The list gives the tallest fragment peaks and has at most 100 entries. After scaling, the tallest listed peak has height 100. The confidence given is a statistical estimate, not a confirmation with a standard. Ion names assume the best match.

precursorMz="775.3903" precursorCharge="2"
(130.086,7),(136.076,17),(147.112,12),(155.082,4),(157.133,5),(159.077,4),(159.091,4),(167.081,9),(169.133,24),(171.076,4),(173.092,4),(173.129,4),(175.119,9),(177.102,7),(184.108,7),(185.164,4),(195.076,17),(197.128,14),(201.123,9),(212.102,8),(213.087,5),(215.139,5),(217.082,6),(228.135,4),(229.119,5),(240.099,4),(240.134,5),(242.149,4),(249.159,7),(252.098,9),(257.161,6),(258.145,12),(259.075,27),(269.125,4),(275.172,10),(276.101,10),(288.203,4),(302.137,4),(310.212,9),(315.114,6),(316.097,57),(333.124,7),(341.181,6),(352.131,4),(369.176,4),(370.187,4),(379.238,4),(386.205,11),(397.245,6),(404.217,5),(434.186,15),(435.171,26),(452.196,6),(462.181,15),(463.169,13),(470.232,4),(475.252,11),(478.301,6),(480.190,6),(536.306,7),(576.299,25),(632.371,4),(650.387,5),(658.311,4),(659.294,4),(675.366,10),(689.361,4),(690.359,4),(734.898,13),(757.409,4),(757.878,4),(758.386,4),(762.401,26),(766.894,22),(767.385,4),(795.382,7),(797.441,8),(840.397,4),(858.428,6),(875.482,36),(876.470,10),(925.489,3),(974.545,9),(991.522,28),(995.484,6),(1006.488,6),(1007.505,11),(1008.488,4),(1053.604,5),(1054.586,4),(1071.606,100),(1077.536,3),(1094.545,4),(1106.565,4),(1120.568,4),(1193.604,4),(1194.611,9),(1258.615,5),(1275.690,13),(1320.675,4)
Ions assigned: {"147.11": "y1 +K", "275.17": "y2 +Q", "404.22": "y3 +E", "475.25": "y4 +A", "576.30": "y5 +T", "675.37": "y6 +V", "762.40": "y7 +S", "875.48": "y8 +L", "974.55": "y9 +V", "1071.61": "y10 +P", "536.31": "y10++", "259.08": "b2 +[-17.0265]-QM[+15.9949]", "316.10": "b3 +G", "130.09": "y1-NH3", "257.16": "y2-H2O", "258.15": "y2-NH3", "386.21": "y3-H2O", "1053.60": "y10-H2O", "1054.59": "y10-NH3", "195.08": "b2-CH4SO", "252.10": "b3-CH4SO", "155.08": "internal TA-H2O", "169.13": "internal PV-CO", "173.09": "internal TA", "173.13": "internal LS-CO", "197.13": "internal PV", "201.12": "internal LS", "302.14": "internal TAE", "310.21": "internal PVL", "397.25": "internal PVLS", "136.08": "imm(Y)"}
Likeliest peptide: [-17.0265]-QM[+15.9949]GYPVLSVTAEQK
Posterior probability: 90%
Alternatives: nothing close
Molecular formula: C68H108N16O23S
Backbone bonds with an ion: 12 of 13
Neutral mass: 1548.766 Da

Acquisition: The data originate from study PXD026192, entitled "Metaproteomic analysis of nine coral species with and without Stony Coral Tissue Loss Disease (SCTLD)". Conditions of this sample: organism: Pseudodiploria clivosa; material: coral nubbin (tissue with skeleton). Cleaved with trypsin. The mass spectrometer was Orbitrap Fusion Lumos.